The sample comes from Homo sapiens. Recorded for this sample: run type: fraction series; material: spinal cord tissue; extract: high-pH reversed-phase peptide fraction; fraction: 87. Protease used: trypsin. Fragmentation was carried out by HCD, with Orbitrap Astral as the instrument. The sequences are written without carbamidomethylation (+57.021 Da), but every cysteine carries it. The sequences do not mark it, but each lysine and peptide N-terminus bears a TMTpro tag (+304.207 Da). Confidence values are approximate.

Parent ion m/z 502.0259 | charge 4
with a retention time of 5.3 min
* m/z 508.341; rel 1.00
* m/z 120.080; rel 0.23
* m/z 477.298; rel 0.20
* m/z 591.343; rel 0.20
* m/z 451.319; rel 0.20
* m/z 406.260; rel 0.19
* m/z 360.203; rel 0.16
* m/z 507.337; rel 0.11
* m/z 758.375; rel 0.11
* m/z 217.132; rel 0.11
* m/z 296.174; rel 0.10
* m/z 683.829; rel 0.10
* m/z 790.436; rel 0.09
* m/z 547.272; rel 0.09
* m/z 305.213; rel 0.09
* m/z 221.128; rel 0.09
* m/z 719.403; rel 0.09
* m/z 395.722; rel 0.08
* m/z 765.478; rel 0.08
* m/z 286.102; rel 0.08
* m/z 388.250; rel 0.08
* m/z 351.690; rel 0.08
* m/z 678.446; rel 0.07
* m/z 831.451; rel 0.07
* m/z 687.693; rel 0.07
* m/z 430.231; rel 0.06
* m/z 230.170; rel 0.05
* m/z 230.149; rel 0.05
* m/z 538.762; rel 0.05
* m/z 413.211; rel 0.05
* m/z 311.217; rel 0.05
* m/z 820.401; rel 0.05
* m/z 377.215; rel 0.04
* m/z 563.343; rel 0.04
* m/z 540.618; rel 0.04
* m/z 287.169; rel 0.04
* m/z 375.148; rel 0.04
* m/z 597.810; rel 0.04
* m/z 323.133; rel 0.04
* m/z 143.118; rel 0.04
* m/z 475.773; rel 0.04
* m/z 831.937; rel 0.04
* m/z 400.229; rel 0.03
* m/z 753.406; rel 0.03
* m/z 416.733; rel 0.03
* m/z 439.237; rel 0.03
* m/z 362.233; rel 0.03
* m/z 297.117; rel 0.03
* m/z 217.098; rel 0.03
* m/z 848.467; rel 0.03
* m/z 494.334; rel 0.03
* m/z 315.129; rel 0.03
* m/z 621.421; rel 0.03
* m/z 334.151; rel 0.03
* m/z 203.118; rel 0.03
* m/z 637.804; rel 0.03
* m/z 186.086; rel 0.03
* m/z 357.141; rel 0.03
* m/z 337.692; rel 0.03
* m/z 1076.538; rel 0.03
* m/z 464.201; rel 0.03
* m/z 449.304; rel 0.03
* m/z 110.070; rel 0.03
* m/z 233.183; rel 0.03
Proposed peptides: {"TANQASDTFSGIGK": 0.99}
Elemental formula: C74[13C]14H143N19[15N]4O29
Calculated mass: 2004.0773 Da
Precursor mass error: -1.4 ppm
Explained intensity: 51%
Backbone bonds with an ion: 10 of 13
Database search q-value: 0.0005
Species: Homo sapiens
Observed mass: 2004.074 Da
Peak identities: 120.08 = imm. F | 186.09 = AN internal | 305.21 = intact tag | 311.22 = y3(2+) | 375.15 = ASDT internal | 406.26 = b1 | 449.30 = a2 | 451.32 = y1 | 477.30 = b2 | 508.34 = y2 | 563.34 = a3 | 591.34 = b3 | 621.42 = y3 | 678.45 = y4 | 719.40 = b4 | 765.48 = y5 | 790.44 = b5